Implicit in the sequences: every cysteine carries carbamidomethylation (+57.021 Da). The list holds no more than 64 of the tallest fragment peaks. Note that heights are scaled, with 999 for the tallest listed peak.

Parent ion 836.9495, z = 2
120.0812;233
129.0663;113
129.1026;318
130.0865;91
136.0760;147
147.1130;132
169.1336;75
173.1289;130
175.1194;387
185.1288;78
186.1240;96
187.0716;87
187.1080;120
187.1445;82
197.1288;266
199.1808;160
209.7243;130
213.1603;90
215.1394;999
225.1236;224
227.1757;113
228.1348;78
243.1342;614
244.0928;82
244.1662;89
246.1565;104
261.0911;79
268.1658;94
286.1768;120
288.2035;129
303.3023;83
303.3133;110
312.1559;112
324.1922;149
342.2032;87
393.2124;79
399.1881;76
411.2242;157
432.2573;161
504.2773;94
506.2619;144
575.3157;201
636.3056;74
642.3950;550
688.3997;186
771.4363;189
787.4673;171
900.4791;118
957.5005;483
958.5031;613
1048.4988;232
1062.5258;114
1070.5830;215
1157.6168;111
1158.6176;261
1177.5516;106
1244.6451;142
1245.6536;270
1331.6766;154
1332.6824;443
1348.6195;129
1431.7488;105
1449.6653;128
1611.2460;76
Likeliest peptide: EIVSSSLGEEPLSGLR (90%)
Formula: C71H121N19O27 | Theoretical neutral mass: 1671.8679 Da | Share of listed intensity explained: 44% | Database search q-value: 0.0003 | Species: Mus musculus | Order taken from the database: E1-I2, P11-L12, S13-G14
Fragment matches: 175.1194 [y1 +R], 288.2035 [y2 +L], 432.2573 [y4 +SG], 642.3950 [y6 +PL], 771.4363 [y7 +E], 900.4791 [y8 +E], 957.5005 [y9 +G], 1070.5830 [y10 +L], 1157.6168 [y11 +S], 1244.6451 [y12 +S], 1331.6766 [y13 +S], 243.1342 [b2 +EI], 342.2032 [b3 +V], 225.1236 [b2-18], 324.1922 [b3-18], 411.2242 [b4-18], 215.1394 [a2], 187.0716 [internal GE], 187.1080 [internal VS], 213.1603 [internal IV]

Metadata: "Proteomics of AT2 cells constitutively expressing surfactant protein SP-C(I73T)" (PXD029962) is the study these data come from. Taxonomy: Mus musculus. Experimental condition: strain: C57BL/6J; material: isolated lung alveolar type 2 cells; genotype: Sftpc I73T knock-in (I73T/CreERT). Proteins were subjected to digestion with trypsin. For these measurements the instrument was Q Exactive HF and fragmentation was done by HCD.